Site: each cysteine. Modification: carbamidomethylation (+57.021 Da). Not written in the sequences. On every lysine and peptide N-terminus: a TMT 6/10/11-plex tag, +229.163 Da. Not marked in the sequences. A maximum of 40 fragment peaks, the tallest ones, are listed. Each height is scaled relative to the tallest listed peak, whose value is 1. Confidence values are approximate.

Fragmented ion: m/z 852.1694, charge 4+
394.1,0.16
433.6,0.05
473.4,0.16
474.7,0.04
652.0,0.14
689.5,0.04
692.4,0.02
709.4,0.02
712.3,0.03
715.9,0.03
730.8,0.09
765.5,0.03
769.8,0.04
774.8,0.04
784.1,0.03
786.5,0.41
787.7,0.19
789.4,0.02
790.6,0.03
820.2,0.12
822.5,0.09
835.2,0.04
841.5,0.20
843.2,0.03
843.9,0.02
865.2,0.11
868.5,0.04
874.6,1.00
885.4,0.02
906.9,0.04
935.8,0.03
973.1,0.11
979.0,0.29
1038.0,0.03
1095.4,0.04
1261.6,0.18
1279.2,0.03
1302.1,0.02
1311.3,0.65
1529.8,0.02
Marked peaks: y2 +PK = 473.4 | y4 +SE = 689.5 | y5 +P = 786.5 | y5²⁺ = 394.1 | y6 +V = 885.4 | b3²⁺ +YKD = 433.6 | b8²⁺ = 712.3 | b10²⁺ +DM[Oxidation] = 843.2 | b12²⁺ +IF = 973.1 | b14²⁺ +ED = 1095.4 | b14³⁺ = 730.8 | b17³⁺ +CGD = 841.5
Match: YKDSAQRDDM[Oxidation]IFEDCGDVPSEPK
Match confidence: 99%
PTMs: oxidation on M10; Intensity explained: 28%; Backbone bonds with an ion: 9 of 22; Protein: Sodium/potassium-transporting ATPase subunit beta-1 (ATP1B1, P05026); Protein positions: 112-134; Observed mass: 3404.648 Da

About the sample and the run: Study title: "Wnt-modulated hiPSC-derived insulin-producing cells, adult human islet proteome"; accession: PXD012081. Material from Homo sapiens was analysed. Sample details: run type: fraction series; material: hiPSC-derived pancreatic endocrine cells and adult pancreatic islets (mixed in TMT pool); extract: basic pH reversed-phase peptide fraction. The digest was prepared with trypsin. These are CID spectra acquired on Orbitrap Fusion. Fragment masses are of low resolution, good to about 0.5 m/z.